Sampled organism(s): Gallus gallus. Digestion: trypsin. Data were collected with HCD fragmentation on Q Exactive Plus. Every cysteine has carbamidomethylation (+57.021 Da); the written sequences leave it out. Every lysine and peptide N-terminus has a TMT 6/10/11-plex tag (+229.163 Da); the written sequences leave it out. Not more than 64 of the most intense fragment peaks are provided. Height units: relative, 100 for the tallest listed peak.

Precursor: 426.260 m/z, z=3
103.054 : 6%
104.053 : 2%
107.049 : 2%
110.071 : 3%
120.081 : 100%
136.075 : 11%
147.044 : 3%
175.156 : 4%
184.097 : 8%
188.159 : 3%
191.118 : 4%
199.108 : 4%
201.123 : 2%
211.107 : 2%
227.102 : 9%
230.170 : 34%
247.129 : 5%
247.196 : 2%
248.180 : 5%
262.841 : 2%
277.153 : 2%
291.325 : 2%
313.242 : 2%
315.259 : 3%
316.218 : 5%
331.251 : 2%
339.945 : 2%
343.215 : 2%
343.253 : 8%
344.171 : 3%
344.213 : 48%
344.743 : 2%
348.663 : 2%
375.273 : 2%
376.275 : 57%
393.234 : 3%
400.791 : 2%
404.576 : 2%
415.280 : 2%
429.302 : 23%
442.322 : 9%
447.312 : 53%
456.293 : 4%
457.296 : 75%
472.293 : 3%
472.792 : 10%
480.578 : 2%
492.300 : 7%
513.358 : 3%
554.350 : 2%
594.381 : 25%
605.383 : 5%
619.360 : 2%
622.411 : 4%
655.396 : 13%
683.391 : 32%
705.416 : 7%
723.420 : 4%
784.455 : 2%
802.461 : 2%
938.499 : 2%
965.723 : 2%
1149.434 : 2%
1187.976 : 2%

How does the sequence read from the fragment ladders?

Neutral mass 1275.758 Da (precursor m/z 426.260, 3+).

Beginning at water plus a proton (19.018), read the y ions from the C-terminus:
y1 376.275: +357.257 = K(+229.16)
y2 447.312: +71.037 = A
y3 594.381: +147.069 = F
y4 723.420: +129.039 = E
The gap from the last y ion to the whole peptide (MH+) is 553.35, which corresponds to a gap, not read here

The b-ion series, read from the N-terminus, with a start of 1.007 (one proton):
b1 344.213: +343.206 = N with the terminal +229.16
b2 457.296: +113.083 = L/I
b3 554.350: +97.054 = P
b4 683.391: +129.041 = E
Delta (MH+ - H2O - last b): 575.36 = a gap, not read here

Matched peptide: NLPEFAK. Calculated mass: 1275.759 Da. Caveat: nothing in these steps tells L from I.

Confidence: 0.99
Matched peaks: 120.081 = imm. F | 199.108 = internal PE-CO | 227.102 = internal PE | 230.170 = tag ion | 316.218 = a1 | 344.213 = b1 | 376.275 = y1 | 429.302 = a2 | 447.312 = y2 | 457.296 = b2 | 554.350 = b3 | 594.381 = y3 | 655.396 = a4 | 683.391 = b4 | 705.416 = y4-H2O | 723.420 = y4 | 802.461 = y5-H2O